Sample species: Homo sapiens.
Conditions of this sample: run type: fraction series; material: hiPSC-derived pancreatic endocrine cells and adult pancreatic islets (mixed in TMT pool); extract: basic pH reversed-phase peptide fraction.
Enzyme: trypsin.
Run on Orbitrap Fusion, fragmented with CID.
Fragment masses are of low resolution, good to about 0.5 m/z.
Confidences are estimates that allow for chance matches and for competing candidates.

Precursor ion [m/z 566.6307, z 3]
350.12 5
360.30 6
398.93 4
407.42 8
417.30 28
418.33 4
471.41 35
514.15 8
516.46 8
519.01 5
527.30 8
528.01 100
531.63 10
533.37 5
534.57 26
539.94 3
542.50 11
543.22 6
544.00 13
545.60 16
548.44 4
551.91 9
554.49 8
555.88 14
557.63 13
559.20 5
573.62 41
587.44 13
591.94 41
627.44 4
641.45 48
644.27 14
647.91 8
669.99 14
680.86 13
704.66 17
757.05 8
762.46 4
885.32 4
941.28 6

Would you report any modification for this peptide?
Yes, this peptide has a TMT 6/10/11-plex tag on the N-terminus.

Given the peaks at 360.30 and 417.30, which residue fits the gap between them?
The residue mass of glycine (G) is 57.02, which matches the gap of 57.00.

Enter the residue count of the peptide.
It has 14 residues.

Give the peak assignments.
y3 = 360.30, y4 = 417.30, y4 13C = 418.33, b6(2+) = 471.41, y5 = 516.46, b7-H2O(2+) = 519.01, b7(2+) = 528.01, b8-H2O(2+) = 554.49, y6 = 573.62, b3 = 587.44, b9(2+) = 591.94, y7-NH3 = 627.44, b10(2+) = 641.45, y7 = 644.27, b11(2+) = 669.99, b13(2+) = 762.46

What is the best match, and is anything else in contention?
[TMT6plex]-DQNPEQLAGVGQGR (99%)

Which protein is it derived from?
Protein timeless homolog (TIMELESS, Q9UNS1), residues 228 to 241.